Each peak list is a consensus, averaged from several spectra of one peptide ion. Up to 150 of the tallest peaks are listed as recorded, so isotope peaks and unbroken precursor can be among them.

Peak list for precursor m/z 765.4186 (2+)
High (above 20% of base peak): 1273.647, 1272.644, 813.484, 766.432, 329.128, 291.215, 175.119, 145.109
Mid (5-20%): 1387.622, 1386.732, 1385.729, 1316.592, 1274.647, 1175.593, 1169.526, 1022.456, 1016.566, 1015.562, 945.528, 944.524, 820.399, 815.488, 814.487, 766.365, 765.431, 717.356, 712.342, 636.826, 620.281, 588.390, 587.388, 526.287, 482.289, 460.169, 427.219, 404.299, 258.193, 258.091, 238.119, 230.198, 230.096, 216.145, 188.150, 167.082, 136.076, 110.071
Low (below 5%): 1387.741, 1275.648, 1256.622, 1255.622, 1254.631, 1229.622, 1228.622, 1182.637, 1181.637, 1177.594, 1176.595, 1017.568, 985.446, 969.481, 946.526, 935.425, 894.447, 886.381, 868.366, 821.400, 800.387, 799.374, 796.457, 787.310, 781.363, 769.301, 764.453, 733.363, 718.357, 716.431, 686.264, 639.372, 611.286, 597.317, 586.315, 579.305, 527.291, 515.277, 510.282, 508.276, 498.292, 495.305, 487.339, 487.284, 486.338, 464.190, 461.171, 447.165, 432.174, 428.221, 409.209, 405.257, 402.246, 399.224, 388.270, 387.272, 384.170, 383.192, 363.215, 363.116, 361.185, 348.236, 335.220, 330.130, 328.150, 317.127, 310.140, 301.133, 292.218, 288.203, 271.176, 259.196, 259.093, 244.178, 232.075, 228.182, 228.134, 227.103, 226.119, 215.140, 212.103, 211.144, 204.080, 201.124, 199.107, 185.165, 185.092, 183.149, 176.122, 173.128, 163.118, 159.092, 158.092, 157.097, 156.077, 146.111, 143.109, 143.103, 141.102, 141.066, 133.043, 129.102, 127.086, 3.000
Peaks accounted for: y1+ +R at 175.119, y2+ +I at 288.203, y3+ +V at 387.272, y4+ +V at 486.338, y5+ +T at 587.388, y6+ +E at 716.431, y7+ +P at 813.484, y8+ +M at 944.524, y9+ +A at 1015.562, y10+ +C[+57.0215] at 1175.593, y11+ +P at 1272.644, y11++ at 636.826, b1+ +[+144.1021]-I at 258.193, b3+ +PC[+57.0215] at 515.277, b4+ +A at 586.315, b5+ +M at 717.356, y1-NH3+ at 158.092, y2-NH3+ at 271.176, y7-NH3+ at 796.457, y11-H2O+ at 1254.631, y11-NH3+ at 1255.622, a1+ at 230.198, a3+ at 487.284, internal PET-H2O at 310.140, internal PET at 328.150, internal PC[+57.0215]A at 329.128, internal C[+57.0215]AM at 363.116, internal PETV at 427.219, internal PC[+57.0215]AM at 460.169, internal PETVV at 526.287, internal PETVVI at 639.372, internal PC[+57.0215]AMPE at 686.264, immonium C(cam) at 133.043, tag ion at 145.109, tag ion iso1 at 146.111, y1+ iso1 at 176.122, b1+ iso1 at 259.196, internal PC[+57.0215]A iso1 at 330.130, internal PETV iso1 at 428.221, internal PC[+57.0215]AM iso1 at 461.171, y4+ iso1 at 487.339, internal PETVV iso1 at 527.291, y5+ iso1 at 588.390, b5+ iso1 at 718.357, y7+ iso1 at 814.487, y7+ iso2 at 815.488, y8+ iso1 at 945.528, y8+ iso2 at 946.526, y9+ iso1 at 1016.566, y9+ iso2 at 1017.568, y10+ iso1 at 1176.595, y10+ iso2 at 1177.594, y11-NH3+ iso1 at 1256.622, y11+ iso1 at 1273.647, y11+ iso2 at 1274.647, y11+ iso3 at 1275.648
Likeliest peptide: [+144.1021]-IPC[+57.0215]AMPETVVIR - secure
Modifications: an iTRAQ 4-plex tag on the N-terminus and carbamidomethylation on C3; Chemical formula: C64[13C]3H116N17[15N]O18S2; Residues whose order the peaks leave open: none

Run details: This one is from Plasmodium falciparum. Note that fragmentation was by HCD.